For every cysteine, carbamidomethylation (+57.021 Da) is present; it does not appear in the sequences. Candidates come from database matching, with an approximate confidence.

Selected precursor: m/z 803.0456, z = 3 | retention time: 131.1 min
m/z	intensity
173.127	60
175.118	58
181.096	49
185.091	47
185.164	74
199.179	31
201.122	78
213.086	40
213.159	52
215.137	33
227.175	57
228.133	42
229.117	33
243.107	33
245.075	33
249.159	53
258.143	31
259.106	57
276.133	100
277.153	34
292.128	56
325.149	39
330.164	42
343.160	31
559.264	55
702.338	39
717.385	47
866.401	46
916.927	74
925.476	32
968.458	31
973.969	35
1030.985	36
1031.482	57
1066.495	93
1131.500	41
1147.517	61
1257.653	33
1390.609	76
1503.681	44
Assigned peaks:
y(6)+ 717.385
y(10)+ 1147.517
y(12)+ 1390.609
y(13)+ 1503.681
y(15)++ 866.401
y(16)++ 916.927
y(18)++ 1030.985
b(2)+ 276.133
b(19)++ 1066.495
y(2)-H2O+ 258.143
b(2)-NH3+ 259.106
internal DIT 330.164
y(18)++ M+1 1031.482
Possible sequences: {"FQADITDLLNEGEEDGRDLEK": 0.90}
Mods: none | Chemical formula: C101H159N27O41 | Theoretical neutral mass: 2406.1187 Da | Mass error: -1.5 ppm | Bond coverage: 9 of 20 | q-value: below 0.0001 | Protein match: Metastasis associated 1 (MTA1, A0A671Z0G3) | Residues: 156-176 | Organism: Sparus aurata | Measured neutral mass: 2406.115 Da | Stretches of unproven order: F1-Q2, D4-I5, D7-L8, N10-E11, G12-D15, G16-L19, E20-K21

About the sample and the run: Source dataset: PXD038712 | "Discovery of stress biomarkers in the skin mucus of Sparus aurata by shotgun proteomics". Species of origin: Sparus aurata. The digest was prepared with trypsin. Mass spectrometer used: Q Exactive.